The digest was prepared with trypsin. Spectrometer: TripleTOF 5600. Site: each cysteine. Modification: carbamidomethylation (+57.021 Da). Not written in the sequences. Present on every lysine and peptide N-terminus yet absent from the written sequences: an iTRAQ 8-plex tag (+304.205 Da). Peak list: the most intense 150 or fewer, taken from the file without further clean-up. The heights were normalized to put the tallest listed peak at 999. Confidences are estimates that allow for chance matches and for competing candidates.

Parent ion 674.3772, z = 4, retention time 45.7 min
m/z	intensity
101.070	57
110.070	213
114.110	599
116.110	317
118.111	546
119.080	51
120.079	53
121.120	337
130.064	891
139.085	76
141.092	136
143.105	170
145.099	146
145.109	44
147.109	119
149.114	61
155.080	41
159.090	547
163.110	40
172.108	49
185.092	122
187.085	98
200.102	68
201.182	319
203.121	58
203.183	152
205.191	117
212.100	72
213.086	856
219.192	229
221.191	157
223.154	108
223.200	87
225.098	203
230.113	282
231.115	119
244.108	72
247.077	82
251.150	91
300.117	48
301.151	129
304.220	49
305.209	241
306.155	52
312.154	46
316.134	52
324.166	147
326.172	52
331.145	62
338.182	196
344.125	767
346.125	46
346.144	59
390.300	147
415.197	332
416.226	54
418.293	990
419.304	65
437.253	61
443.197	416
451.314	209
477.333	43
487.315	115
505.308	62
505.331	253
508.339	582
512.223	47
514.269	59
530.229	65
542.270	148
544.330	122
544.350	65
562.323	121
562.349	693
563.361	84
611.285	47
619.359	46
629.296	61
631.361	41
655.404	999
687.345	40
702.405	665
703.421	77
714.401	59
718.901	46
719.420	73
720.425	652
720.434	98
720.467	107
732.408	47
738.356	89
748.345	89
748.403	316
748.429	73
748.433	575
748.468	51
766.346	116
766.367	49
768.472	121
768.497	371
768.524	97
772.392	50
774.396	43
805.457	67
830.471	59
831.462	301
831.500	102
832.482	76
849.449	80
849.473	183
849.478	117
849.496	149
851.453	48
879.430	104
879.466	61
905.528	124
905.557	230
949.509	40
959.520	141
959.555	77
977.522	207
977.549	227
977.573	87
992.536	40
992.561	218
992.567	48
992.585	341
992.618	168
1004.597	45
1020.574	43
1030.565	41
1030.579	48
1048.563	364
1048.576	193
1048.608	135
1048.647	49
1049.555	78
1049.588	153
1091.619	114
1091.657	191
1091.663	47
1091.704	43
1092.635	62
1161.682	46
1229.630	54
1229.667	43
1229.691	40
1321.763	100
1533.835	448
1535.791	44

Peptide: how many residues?
Length: 19 residues.

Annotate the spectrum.
| m/z | ion |
|---|---|
| 451.314 | y1 |
| 508.339 | y2 |
| 655.404 | y3 |
| 768.497 | y4 |
| 905.557 | y5 |
| 992.585 | y6 |
| 1091.657 | y7 |
| 1321.763 | y9 |
| 718.901 | y10^2 |
| 1533.835 | y11 |
| 418.293 | b1 |
| 505.331 | b2 |
| 562.349 | b3 |
| 748.429 | b4 |
| 849.478 | b5 |
| 977.549 | b6 |
| 1048.576 | b7 |
| 1161.682 | b8 |
| 487.315 | b2-H2O |
| 544.330 | b3-H2O |
| 831.462 | b5-H2O |
| 959.520 | b6-H2O |
| 1030.565 | b7-H2O |
| 390.300 | a1 |
| 477.333 | a2 |
| 720.434 | a4 |
| 1020.574 | a7 |
| 301.151 | internal TQA |
| 306.155 | internal VSH-H2O |
| 324.166 | internal VSH |
| 326.172 | internal LPD |
| 338.182 | internal SHL |
| 344.125 | internal PDM |
| 346.144 | internal DMV |
| 437.253 | internal VSHL |
| 443.197 | internal PDMV |
| 629.296 | internal PDMVVS |
| 101.070 | Imm-Q |
| 110.070 | Imm-H |
| 159.090 | Imm-W |
| 114.110 | tag reporter |
| 116.110 | tag reporter |
| 118.111 | tag reporter |
| 121.120 | tag reporter |

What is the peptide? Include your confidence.
ISGWTQALPDMVVSHLFGK 99%

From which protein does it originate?
N-myc downstream-regulated gene 1 protein (NDRG1, A0ABI7WCY6), residues 180 to 198.

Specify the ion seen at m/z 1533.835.
That peak, m/z 1533.835, is y11: the last 11 residues (PDMVVSHLFGK), charge 1+.

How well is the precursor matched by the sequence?
Taking 674.3779 as the calculated m/z, the error equals -1.0 ppm.

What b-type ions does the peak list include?
b1, b2, b3, b4, b5, b6, b7 and b8.